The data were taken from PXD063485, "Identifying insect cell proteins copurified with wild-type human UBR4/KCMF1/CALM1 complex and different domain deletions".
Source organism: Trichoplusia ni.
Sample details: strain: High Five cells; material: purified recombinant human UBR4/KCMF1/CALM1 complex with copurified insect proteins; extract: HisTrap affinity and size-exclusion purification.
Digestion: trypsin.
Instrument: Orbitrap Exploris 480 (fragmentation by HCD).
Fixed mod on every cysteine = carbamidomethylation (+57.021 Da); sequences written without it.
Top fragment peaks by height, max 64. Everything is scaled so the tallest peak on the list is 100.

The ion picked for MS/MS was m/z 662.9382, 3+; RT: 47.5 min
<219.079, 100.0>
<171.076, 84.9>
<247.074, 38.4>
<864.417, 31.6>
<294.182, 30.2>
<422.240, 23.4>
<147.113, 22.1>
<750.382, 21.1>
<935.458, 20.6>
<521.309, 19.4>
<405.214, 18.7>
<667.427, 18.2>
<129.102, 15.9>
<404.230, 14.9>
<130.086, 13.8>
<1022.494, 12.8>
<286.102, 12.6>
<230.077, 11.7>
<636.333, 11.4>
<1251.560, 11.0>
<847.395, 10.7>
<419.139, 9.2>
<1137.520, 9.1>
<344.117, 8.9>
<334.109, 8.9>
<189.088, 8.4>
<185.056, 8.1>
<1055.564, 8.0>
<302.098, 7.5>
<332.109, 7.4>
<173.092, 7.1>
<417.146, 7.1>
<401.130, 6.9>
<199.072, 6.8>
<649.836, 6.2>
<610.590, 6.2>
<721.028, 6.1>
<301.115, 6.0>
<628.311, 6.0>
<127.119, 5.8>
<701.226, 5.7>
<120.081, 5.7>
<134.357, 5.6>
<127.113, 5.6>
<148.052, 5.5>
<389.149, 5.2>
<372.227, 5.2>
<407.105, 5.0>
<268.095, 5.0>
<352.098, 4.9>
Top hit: DMSTDDANDSANNDVQFK (0.99)
Mods: none; Chemical formula: C78H119N23O36S; Calculated monoisotopic mass: 1985.7909 Da; Matched intensity: 80%; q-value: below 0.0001; From protein: Kinesin-like protein KIF20B isoform X1 (LOC113499871, A0A7E5W7P1); Position in protein: 748-765; Neutral mass: 1985.793 Da; Residues whose order the peaks leave open: D1-M2, T4-A7
Ion assignments:
ion	m/z
imm(F)	120.081
y1-H2O	129.102
y1-NH3	130.086
y1	147.113
internal-ST-H2O	171.076
internal-ST	189.088
a2	219.079
internal-ND	230.077
b2	247.074
y2	294.182
internal-DAN	301.115
internal-DDA	302.098
internal-TDD	332.109
b3	334.109
internal-NND	344.117
y3-H2O	404.230
y3-NH3	405.214
b4-H2O	417.146
internal-STDD	419.139
y3	422.240
y4	521.309
y5	636.333
y6	750.382
y7-NH3	847.395
y7	864.417
y8	935.458
y9	1022.494
y10	1137.520
y11	1251.560